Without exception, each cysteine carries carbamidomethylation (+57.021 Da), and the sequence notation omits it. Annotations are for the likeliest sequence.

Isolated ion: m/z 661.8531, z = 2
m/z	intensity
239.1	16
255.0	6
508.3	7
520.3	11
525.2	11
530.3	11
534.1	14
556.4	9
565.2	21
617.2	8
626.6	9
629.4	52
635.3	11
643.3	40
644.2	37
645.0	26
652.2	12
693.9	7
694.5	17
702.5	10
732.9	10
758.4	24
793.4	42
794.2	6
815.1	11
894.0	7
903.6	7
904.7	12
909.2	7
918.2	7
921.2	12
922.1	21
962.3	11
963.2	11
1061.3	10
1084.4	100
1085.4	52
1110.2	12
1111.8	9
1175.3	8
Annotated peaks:
508.3: y4
565.2: y5 +G
694.5: y6 +E
793.4: y7 +V
921.2: y8 +Q
1084.4: y9 +Y
239.1: b2 +[Delta:H(2)C(2)]-VL
530.3: b4 +YQ
629.4: b5 +V
758.4: b6 +E
962.3: b8 +GF
1061.3: b9 +V
1085.4: y9 M+1
Peptide: [Delta:H(2)C(2)]-VLYQVEGFVDK
Posterior probability: 80%

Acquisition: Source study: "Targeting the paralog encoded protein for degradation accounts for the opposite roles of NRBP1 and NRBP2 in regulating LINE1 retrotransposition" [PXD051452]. The analysed material came from Homo sapiens. Recorded for this sample: strain: MCF-7; material: cells; extract: immunoprecipitate, in-gel trypsin digest. The proteins were cleaved with trypsin. Fragments were measured at unit resolution, so match them within 0.5 m/z.